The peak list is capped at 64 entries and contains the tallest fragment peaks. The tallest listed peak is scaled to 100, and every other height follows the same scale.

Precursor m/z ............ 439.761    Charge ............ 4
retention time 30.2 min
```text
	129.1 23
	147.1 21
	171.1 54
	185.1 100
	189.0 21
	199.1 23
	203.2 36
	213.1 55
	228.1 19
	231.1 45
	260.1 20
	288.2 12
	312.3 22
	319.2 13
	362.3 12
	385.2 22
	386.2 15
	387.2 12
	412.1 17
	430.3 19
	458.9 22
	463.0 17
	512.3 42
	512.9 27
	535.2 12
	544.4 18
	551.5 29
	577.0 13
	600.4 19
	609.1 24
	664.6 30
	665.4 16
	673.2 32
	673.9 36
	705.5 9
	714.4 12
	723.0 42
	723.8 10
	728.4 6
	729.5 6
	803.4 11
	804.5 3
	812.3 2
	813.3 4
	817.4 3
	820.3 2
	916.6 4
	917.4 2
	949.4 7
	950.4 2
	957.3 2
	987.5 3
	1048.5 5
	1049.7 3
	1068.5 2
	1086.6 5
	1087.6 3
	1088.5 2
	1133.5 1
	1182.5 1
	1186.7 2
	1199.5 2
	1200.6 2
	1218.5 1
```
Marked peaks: y1 +K = 147.1, y2 +L = 260.1, y3^2+ +H = 199.1, y6 +LRH = 803.4, y7 +L = 916.6, y7^2+ = 458.9, y8 +A = 987.5, y9^2+ +N = 551.5, y10^2+ +D = 609.1, y11^2+ +E = 673.2, y12^2+ +V = 723.0, b2 +VL = 213.1, b3 +V = 312.3, b7^2+ = 385.2, y1-H2O = 129.1, y11-H2O^2+ = 664.6, b10-H2O = 1048.5, a2 = 185.1, y6 13C = 804.5, y7 13C = 917.4
Leading candidate: VLVVEDNALLRHHLK (0.99)
Cleavages seen: 11 of 14 | Order not shown by the fragments: V1-L2, L10-H12

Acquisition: The proteins underwent trypsin digestion. How were the spectra acquired? On Orbitrap Fusion, using HCD. Fragment tolerance: 0.5 m/z.